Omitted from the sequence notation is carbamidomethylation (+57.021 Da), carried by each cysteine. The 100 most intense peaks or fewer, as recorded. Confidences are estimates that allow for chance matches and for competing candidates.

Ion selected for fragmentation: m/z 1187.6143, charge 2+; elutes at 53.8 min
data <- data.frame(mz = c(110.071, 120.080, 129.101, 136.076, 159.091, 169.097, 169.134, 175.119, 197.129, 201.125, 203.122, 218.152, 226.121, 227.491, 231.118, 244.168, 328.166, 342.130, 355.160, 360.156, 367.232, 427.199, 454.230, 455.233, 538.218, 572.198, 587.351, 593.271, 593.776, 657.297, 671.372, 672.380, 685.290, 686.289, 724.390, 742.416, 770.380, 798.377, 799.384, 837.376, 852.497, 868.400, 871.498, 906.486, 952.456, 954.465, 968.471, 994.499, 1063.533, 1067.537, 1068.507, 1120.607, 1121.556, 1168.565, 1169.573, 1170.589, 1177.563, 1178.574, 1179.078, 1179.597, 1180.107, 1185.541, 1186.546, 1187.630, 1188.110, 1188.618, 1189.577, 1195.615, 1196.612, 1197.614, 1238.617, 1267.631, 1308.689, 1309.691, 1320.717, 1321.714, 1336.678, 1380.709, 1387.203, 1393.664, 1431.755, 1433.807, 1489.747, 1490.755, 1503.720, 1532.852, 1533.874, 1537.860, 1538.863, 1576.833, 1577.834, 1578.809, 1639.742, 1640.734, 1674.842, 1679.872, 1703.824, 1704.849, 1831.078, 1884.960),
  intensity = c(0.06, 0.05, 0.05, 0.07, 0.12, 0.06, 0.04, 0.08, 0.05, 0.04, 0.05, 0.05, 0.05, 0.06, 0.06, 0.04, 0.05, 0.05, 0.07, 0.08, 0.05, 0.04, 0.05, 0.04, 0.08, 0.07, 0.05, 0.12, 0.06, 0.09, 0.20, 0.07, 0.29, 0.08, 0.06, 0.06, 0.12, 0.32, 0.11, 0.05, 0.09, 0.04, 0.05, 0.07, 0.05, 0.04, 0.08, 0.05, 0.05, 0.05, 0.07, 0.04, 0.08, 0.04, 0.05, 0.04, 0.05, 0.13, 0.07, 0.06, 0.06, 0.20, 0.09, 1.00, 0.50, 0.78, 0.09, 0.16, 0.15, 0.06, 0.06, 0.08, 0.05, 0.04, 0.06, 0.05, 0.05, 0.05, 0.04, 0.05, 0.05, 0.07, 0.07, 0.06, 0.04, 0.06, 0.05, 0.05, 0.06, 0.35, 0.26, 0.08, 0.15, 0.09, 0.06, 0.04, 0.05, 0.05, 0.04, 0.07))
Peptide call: LN(deam)DGHFIPVLGFGTYAPQEVAK (fairly confident, 85%)
PTMs: deamidation on N2 | Elemental formula: C111H164N26O32 | Monoisotopic mass: 2373.2005 Da | Backbone bonds with an ion: 9 of 21 | Residues whose order the peaks leave open: L1-H5, P8-V9, G11-F12, G13-Y15, P17-V20, A21-K22
Annotated peaks: H immonium = 110.071; F immonium = 120.080; y1-H2O = 129.101; Y immonium = 136.076; a2 = 201.125; y2 = 218.152; internal-PQE = 355.160; internal-PVLG = 367.232; internal-PQEV = 454.230; b5 = 538.218; a6 = 657.297; y6 = 671.372; y6 iso1 = 672.380; b6 = 685.290; b6 iso1 = 686.289; y7-H2O = 724.390; y7 = 742.416; a7 = 770.380; b7 = 798.377; b7 iso1 = 799.384; b9 = 994.499; y10 = 1063.533; y12 = 1267.631; y13 = 1380.709; y15 = 1576.833; y15 iso1 = 1577.834; b16 = 1703.824

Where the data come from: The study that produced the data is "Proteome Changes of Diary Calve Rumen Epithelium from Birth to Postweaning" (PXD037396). The biological material was derived from Bos taurus. Sample conditions: strain: Holstein; material: rumen epithelium. Digestion of the proteins employed trypsin. Spectra were recorded on Q Exactive HF using HCD fragmentation.